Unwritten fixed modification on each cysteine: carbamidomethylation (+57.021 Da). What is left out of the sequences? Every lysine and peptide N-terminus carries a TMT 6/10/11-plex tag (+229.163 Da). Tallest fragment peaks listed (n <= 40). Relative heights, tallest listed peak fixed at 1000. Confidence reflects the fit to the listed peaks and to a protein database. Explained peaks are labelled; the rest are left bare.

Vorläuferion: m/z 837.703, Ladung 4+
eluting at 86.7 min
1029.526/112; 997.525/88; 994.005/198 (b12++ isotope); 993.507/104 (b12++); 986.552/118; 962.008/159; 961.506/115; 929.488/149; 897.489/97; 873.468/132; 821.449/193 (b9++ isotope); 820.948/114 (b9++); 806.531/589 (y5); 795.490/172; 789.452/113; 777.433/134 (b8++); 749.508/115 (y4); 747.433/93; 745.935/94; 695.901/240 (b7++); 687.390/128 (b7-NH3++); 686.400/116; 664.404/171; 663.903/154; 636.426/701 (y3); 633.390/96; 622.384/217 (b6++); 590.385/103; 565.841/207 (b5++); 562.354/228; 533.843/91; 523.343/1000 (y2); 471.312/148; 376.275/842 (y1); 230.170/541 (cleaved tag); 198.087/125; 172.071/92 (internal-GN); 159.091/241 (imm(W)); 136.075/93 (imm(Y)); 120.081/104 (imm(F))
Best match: M[+15.9949]KPLWIM[+15.9949]YSSEEAGSAGNVGIIFK
Probability: 90%
PTMs: oxidation on M1 and oxidation on M7; Elemental formula: C144[13C]12H246N31[15N]3O42S2; Monoisotopic mass: 3346.7914 Da; Matched intensity: 69%; Bonds covered: 11 of 23; Neutral mass: 3346.783 Da; Order not shown by the fragments: M1-W5, S10-E12, A13-V19

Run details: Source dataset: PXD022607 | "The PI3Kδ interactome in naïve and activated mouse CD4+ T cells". The sample is from Mus musculus. The sample: material: CD4+ T cell blasts; extract: streptavidin affinity purification; mixed: p110δ-AviTag vs control pull-down, unstimulated vs TCR-stimulated. Proteolysis: trypsin. The peptide ions were fragmented by HCD; the mass spectrometer was Q Exactive Plus.